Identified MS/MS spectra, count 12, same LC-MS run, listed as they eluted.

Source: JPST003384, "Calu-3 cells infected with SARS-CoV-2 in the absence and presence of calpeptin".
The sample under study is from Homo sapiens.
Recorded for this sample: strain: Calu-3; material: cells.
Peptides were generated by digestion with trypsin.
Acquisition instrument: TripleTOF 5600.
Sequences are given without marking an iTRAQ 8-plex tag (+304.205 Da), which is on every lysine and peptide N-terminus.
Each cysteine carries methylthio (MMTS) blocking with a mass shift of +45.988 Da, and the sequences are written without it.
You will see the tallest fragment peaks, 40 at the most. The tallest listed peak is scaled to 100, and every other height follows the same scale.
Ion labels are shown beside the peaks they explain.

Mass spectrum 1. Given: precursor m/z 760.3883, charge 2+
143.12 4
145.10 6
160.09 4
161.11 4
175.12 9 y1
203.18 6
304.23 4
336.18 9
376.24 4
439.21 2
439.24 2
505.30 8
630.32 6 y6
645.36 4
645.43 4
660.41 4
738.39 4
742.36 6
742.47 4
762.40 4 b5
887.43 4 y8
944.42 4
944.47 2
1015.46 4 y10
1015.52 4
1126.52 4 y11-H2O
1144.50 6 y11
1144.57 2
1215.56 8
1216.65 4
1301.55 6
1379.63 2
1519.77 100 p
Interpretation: AEAGEQPGTAER, fairly confident, 90%
Mods: only the fixed ones
Protein: Ribosomal RNA processing protein 1 homolog A (RRP1, P56182)
Taxon: Homo sapiens
Residues whose order the peaks leave open: A3-G4, P7-E11

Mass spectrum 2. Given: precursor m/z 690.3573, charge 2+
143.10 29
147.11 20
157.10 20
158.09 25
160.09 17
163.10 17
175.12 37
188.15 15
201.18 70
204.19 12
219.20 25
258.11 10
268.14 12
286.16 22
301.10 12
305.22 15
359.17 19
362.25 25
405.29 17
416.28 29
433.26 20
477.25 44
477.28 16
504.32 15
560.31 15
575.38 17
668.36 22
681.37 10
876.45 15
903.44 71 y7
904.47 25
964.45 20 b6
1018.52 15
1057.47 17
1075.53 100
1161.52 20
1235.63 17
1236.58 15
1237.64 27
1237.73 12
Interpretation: GDTEQEIQR, fairly confident, 90%
Mods: only the fixed ones
Protein: Periplakin (PPL, O60437)
Taxon: Homo sapiens
Residues whose order the peaks leave open: G1-D2, T3-E6, I7-R9

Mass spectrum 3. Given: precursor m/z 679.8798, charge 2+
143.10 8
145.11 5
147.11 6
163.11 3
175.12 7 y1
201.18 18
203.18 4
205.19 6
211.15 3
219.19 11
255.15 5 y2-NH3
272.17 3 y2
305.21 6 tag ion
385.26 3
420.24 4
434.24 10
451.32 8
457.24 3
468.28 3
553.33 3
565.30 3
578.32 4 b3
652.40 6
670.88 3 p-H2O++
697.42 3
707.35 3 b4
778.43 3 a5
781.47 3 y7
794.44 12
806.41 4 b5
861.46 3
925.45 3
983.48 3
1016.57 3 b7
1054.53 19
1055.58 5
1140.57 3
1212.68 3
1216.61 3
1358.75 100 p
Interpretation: ASDEVPLAPR, fairly confident, 90%
Mods: only the fixed ones
Protein: Adenosine 3'-phospho 5'-phosphosulfate transporter 1 (SLC35B2, Q8TB61)
Taxon: Homo sapiens
Residues whose order the peaks leave open: A1-D3, P6-L7

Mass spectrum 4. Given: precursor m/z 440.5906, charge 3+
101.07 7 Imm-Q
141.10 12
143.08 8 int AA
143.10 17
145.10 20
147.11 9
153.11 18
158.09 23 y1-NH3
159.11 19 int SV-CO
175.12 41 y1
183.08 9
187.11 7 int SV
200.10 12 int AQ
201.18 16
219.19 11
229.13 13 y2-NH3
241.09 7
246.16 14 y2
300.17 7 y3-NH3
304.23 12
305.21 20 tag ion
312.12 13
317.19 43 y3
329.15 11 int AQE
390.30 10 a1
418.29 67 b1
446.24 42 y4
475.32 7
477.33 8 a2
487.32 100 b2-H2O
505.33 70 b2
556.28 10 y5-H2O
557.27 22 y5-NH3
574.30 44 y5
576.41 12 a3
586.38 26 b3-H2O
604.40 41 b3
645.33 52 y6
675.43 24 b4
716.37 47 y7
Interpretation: LSVAAQEAAR, confident, 99%
Mods: only the fixed ones
Protein: Plectin (PLEC, Q15149)
Taxon: Homo sapiens
Residues whose order the peaks leave open: none

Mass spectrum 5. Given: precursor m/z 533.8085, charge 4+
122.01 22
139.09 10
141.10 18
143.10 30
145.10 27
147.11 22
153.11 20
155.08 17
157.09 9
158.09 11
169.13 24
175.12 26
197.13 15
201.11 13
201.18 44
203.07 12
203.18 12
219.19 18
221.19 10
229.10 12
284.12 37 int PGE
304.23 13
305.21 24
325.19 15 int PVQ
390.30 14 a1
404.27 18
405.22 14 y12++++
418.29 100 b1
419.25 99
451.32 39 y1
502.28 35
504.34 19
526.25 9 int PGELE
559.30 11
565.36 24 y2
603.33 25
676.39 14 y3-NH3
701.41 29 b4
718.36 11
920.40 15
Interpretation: LPGELEPVQATQNK, fairly confident, 90%
Mods: only the fixed ones
Protein: Eukaryotic translation initiation factor 3 subunit G (EIF3G, O75821)
Taxon: Homo sapiens
Residues whose order the peaks leave open: G3-E4, L5-Q12

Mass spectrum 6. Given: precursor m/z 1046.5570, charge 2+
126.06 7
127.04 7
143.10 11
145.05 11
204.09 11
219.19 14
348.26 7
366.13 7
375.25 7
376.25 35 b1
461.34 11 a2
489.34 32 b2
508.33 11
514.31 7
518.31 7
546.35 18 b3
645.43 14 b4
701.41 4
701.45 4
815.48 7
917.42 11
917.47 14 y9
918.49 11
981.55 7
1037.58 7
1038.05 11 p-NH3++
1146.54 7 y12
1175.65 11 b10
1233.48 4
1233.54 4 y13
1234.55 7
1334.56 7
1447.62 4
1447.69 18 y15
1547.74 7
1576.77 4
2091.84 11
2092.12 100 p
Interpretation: AIGVLTSGGDAQGMNAAVR, fairly confident, 90%
Mods: only the fixed ones
Residues whose order the peaks leave open: L5-T6, G8-D10, A11-R19

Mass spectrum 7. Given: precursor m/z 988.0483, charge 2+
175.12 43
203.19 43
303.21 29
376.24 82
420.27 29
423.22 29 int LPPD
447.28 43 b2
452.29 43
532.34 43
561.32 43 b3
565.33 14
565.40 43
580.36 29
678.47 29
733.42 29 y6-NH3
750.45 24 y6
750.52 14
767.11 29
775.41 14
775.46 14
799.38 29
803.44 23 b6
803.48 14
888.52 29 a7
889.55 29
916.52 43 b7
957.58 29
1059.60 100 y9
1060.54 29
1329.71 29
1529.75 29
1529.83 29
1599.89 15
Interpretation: AANNGALPPDLSYIVR, fairly confident, 90%
Mods: only the fixed ones
Protein: Cytochrome c1, heme protein, mitochondrial (CYC1, P08574)
Taxon: Homo sapiens
Residues whose order the peaks leave open: A1-A2, N4-A6, P8-D10, L11-R16

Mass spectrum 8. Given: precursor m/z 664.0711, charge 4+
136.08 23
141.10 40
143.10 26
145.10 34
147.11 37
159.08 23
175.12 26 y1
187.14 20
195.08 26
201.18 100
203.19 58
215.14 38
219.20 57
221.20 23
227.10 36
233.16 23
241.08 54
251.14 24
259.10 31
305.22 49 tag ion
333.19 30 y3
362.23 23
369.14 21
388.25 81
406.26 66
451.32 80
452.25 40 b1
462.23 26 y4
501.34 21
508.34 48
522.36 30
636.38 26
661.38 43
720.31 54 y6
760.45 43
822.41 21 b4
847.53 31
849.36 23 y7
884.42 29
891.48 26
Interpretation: M(+15.99)QQNIQELEEQLEEEESAR, fairly confident, 90%
Mods: oxidation on M1
Protein: Myosin-9 (MYH9, P35579)
Taxon: Homo sapiens
Residues whose order the peaks leave open: Q2-N4, I5-L12, S17-A18

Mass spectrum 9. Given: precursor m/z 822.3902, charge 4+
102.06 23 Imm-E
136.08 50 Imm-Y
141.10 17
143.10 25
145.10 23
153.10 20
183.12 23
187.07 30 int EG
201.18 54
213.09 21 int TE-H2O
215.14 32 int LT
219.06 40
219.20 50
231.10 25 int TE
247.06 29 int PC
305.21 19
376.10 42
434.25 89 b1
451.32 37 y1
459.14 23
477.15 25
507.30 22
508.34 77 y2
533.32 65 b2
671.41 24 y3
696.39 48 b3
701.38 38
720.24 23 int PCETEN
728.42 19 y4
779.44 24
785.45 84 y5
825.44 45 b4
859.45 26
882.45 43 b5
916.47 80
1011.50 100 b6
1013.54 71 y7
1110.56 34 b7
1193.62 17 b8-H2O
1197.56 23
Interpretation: EVYEGEVTELTPCETENPMGGYGK, confident, 99%
Mods: only the fixed ones
Protein: RuvB-like 1 (RUVBL1, Q9Y265)
Taxon: Homo sapiens
Residues whose order the peaks leave open: T8-N17, P18-M19
Probable co-eluting peptide: FGQAATMEGIGAIGGTPPAFNR [z=3] - y6 701.38, b5 779.44, y8 859.45, y9 916.47

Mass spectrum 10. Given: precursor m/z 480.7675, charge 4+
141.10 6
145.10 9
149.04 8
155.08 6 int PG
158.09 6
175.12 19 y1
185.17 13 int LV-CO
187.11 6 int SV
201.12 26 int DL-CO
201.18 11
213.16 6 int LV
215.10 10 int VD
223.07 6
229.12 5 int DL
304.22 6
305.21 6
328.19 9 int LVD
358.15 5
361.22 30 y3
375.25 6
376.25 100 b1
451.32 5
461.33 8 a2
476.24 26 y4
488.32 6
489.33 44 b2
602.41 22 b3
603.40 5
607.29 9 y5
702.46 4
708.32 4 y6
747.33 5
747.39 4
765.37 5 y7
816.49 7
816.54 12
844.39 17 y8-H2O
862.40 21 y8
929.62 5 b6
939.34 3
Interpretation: AILVDLEPGTMDSVR, confident, 99%
Mods: only the fixed ones
Residues whose order the peaks leave open: V4-L6, S13-V14

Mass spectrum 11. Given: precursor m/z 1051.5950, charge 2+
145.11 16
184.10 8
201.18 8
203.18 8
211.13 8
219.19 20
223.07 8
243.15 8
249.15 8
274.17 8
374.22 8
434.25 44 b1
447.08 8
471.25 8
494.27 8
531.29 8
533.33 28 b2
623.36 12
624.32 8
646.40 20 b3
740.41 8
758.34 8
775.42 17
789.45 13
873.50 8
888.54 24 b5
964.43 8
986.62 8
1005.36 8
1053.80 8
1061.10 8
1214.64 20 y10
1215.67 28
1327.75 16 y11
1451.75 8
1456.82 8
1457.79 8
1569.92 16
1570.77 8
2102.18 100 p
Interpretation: EVIELPLTNPELFQR, fairly confident, 90%
Mods: only the fixed ones
Protein: 26S proteasome regulatory subunit 10B (PSMC6, P62333)
Taxon: Homo sapiens
Residues whose order the peaks leave open: P6-R15

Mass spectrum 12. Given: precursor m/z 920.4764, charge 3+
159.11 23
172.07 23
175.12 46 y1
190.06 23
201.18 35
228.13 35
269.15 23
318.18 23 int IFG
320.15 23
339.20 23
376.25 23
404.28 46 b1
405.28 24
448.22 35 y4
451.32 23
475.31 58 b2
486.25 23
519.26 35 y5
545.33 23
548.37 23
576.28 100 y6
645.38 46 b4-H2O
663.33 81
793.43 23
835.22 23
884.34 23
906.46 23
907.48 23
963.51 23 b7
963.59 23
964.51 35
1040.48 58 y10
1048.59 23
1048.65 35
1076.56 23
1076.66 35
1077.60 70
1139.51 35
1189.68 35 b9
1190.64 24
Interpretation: VASTENGIIFGNIVYDVSGAASDR, fairly confident, 90%
Mods: only the fixed ones
Protein: Coatomer subunit beta (COPB1, P53618)
Taxon: Homo sapiens
Residues whose order the peaks leave open: S3-G7, F10-V14, Y15-S18, A21-D23